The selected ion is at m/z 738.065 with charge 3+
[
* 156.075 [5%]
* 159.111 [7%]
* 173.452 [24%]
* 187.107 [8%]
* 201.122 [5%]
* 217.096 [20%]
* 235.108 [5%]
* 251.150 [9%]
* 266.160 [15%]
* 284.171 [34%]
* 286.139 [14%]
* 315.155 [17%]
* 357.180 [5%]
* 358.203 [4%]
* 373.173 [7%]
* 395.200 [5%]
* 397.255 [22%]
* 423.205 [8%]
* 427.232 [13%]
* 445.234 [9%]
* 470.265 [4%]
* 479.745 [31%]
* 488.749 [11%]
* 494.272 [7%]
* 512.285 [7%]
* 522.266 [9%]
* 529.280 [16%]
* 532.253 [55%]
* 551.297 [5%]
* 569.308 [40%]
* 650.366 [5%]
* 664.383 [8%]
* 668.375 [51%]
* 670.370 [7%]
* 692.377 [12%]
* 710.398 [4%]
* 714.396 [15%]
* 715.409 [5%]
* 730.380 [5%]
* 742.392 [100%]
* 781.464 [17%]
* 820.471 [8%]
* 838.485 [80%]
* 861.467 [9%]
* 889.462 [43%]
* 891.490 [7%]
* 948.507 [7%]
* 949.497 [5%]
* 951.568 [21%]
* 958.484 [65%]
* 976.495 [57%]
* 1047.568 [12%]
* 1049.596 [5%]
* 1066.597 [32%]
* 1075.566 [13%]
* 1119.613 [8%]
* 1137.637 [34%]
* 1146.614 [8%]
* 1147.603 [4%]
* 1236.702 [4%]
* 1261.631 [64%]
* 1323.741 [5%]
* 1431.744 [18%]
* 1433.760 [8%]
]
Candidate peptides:
1. [+42.0106]-DRFAPIFSVADLGIVGDLHK (strong)
PTMs: acetylation on the N-terminus; Monoisotopic mass: 2211.1688 Da; Matched intensity: 83%; Bond coverage: 15 of 19; From protein: Electron transfer flavoprotein FAD-binding domain protein (etfA, D5RDU7); Protein positions: 356-375
Annotation: 187.107 (SV internal); 235.108 (FS internal); 251.150 (LH internal); 284.171 (y2); 286.139 (VAD internal); 315.155 (b5 2+); 357.180 (ADLG internal); 373.173 (SVAD internal); 397.255 (y3); 445.234 (b7 2+); 479.745 (b8-H2O 2+); 488.749 (b8 2+); 494.272 (y4-H2O); 512.285 (y4); 529.280 (b9-H2O 2+); 532.253 (b4); 551.297 (y5-H2O); 569.308 (y5); 650.366 (y6-H2O); 668.375 (y6); 714.396 (a6); 742.392 (b6); 781.464 (y7); 820.471 (y8-H2O); 838.485 (y8); 861.467 (a7); 889.462 (b7); 951.568 (y9); 958.484 (b8-H2O); 976.495 (b8); 1047.568 (a9); 1066.597 (y10); 1075.566 (b9); 1119.613 (y11-H2O); 1137.637 (y11); 1146.614 (b10); 1236.702 (y12); 1261.631 (b11); 1323.741 (y13); 1431.744 (b13)

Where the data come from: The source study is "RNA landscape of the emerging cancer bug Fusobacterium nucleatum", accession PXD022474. Species: Fusobacterium nucleatum subsp. nucleatum ATCC 23726. Experimental condition: strain: ATCC 23726. Protease: trypsin. Which instrument and fragmentation? Orbitrap Fusion and HCD.